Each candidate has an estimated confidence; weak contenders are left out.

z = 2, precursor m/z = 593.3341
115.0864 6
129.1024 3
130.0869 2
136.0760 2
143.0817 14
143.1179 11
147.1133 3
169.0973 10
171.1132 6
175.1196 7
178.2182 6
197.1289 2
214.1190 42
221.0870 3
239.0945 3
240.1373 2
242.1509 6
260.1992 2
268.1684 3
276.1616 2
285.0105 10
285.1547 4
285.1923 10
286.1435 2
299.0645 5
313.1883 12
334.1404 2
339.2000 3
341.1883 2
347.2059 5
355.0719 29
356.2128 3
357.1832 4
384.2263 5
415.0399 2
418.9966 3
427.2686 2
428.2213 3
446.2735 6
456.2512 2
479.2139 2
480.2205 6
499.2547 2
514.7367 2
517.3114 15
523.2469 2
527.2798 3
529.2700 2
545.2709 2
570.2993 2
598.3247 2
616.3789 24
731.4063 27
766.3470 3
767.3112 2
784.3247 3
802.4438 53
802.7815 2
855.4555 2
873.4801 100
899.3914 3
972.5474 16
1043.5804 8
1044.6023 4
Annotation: y1 147.1133, y5 616.3789, y6 731.4063, y7 802.4438, y8 873.4801, y9 972.5474, y10 1043.5804, b2 143.0817, b3 214.1190, b4 313.1883, b5 384.2263, y1-H2O 129.1024, y1-NH3 130.0869, a2 115.0864, a4 285.1923, int AV-CO 143.1179, int AV 171.1132, int AAV 242.1509
Match: AAAVAADIAERK [99%]
PTMs: none
Chemical formula: C50H88N16O17
Theoretical neutral mass: 1184.6513 Da
Mass error: +1.9 ppm
Intensity explained: 65%
Bond coverage: 7 of 11
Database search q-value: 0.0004
Source protein: Uncharacterized protein (I4F81_003438, A0ACC3BTH2)
Position in protein: 156-167
Observed mass: 1184.654 Da

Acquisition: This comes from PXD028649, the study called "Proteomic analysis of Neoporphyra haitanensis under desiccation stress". The sample originates from Pyropia haitanensis. Recorded for this sample: material: thalli; treatment: hydrated (control). Digestion of the proteins employed trypsin. For these measurements the instrument was Orbitrap Fusion Lumos and fragmentation was done by HCD.